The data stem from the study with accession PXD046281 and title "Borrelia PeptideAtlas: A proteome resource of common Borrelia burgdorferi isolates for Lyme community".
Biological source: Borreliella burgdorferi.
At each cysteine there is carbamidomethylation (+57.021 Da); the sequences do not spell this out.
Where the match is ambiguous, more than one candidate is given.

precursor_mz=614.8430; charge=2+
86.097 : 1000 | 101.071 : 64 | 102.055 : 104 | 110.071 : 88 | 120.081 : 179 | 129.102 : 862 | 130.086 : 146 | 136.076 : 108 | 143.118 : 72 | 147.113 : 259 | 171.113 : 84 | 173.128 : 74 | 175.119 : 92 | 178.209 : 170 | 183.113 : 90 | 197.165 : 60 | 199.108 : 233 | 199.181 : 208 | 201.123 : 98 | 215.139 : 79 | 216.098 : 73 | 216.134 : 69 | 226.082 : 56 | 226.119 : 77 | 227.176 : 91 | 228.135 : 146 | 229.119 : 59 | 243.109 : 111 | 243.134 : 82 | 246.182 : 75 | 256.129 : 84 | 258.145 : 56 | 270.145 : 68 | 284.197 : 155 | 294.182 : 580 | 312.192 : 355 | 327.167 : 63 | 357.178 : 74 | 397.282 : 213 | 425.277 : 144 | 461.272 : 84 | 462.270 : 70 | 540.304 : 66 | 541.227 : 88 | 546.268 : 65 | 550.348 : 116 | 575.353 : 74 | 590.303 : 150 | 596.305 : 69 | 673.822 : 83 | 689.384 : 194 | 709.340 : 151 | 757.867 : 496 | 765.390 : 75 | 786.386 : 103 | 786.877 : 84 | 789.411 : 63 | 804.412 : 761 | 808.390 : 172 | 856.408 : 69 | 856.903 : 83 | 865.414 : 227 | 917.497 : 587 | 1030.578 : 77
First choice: (ac)-RLIDDN(deam)KLAK
Assignment confidence: probable
Chemical formula: C53H93N15O18
Calculated monoisotopic mass: 1227.6823 Da
Share of listed intensity explained: 42%
Order taken from the database: D5-A9
Identified fragments:
ion	m/z
immonium L/I	86.097
y1-H2O	129.102
y7	804.412
y8	917.497
y1	147.113
int LI-CO	199.181
y6	689.384
y1-NH3	130.086
y7-H2O	786.386
y2-NH3	201.123
int LI	227.176
y9	1030.578
int ID	229.119